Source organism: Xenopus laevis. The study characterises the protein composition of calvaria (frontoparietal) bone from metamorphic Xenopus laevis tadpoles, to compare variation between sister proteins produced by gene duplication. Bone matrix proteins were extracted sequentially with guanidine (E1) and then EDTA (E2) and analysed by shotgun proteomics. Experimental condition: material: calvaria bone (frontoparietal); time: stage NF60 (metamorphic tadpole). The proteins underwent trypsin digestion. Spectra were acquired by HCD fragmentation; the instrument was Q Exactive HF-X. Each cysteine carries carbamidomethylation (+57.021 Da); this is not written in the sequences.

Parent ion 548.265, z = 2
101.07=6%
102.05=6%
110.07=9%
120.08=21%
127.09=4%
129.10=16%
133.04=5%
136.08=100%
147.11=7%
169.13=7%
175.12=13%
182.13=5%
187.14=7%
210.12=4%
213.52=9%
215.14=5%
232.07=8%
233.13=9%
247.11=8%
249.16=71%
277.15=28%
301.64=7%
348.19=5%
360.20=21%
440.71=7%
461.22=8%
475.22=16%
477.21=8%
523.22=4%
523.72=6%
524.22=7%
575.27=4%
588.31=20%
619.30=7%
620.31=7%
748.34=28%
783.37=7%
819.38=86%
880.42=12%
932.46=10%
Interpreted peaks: 175.12 y1 +R, 360.20 y3 +AN, 475.22 y4 +D, 588.31 y5 +L, 748.34 y6 +C, 819.38 y7 +A, 932.46 y8 +L, 277.15 b2 +YL, 348.19 b3 +A, 249.16 a2, 232.07 AC internal, 133.04 Imm-C(cam), 136.08 Imm-Y
Likeliest peptide: YLACLDANR
Certainty: 0.99
Next best: none found
PTMs: only the fixed ones | Molecular formula: C46H74N14O15S | Cleavages seen: 7 of 8 | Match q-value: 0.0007 | Protein match: Vitamin K-dependent protein S (pros1.L, A0A8J0UCB6) | Position in protein: 134-142 | Taxon: Xenopus laevis | Precursor neutral mass: 1094.515 Da | Order taken from the database: A7-N8